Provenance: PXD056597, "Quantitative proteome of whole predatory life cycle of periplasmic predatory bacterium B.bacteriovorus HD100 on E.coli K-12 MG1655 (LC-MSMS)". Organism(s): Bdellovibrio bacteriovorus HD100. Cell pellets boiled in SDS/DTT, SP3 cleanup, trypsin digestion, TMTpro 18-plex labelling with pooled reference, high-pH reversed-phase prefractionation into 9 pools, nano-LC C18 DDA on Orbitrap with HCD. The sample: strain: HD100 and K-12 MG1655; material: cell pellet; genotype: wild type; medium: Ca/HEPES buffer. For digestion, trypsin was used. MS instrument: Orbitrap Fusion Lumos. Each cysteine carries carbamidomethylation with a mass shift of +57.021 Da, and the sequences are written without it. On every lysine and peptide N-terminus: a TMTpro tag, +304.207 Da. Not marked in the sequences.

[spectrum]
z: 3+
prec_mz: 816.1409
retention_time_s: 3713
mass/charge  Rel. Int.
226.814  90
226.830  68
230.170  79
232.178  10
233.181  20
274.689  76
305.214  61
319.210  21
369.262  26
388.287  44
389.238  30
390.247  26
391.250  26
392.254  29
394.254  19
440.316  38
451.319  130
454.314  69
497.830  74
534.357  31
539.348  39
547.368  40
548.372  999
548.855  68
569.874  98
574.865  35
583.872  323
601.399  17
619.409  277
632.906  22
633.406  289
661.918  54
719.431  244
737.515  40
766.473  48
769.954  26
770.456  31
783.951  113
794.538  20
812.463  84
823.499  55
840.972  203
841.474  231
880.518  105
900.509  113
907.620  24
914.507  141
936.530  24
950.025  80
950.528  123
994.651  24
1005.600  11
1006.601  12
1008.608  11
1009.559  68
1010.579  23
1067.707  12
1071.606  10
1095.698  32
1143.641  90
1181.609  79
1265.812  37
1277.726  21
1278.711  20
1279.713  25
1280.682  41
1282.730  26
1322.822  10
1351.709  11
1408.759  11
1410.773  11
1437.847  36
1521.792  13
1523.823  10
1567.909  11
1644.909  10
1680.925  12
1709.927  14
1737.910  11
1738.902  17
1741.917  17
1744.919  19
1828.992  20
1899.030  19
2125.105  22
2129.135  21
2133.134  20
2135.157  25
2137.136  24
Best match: KGLSTAVGDEGGFAPK [secure]
Elemental formula: C91[13C]21H183N21[15N]6O32
Error: -1.6 ppm
Bond coverage: 15 of 15
Protein: Enolase (eno, Q6MPQ2)
Location: 196-211
Organism: Bdellovibrio bacteriovorus
Precursor neutral mass: 2445.401 Da
Stretches of unproven order: none
Identified fragments: 451.319: y1, 548.372: y2, 274.689: y2++, 619.409: y3, 766.473: y4, 823.499: y5, 880.518: y6, 1009.559: y7, 1181.609: y9, 1280.682: y10, 1351.709: y11, 737.515: b1, 369.262: b1++, 794.538: b2, 907.620: b3, 454.314: b3++, 994.651: b4, 497.830: b4++, 1095.698: b5, 583.872: b6++, 1265.812: b7, 633.406: b7++, 1322.822: b8, 661.918: b8++, 1437.847: b9, 719.431: b9++, 783.951: b10++, 812.463: b11++, 1680.925: b12, 840.972: b12++, 914.507: b13++, 1899.030: b14, 950.025: b14++, 601.399: y3-H2O, 1521.792: y13-H2O, 539.348: b5-H2O++, 574.865: b6-H2O++, 1067.707: a5, 305.214: whole tag, 841.474: b12++ M+1, 950.528: b14++ M+1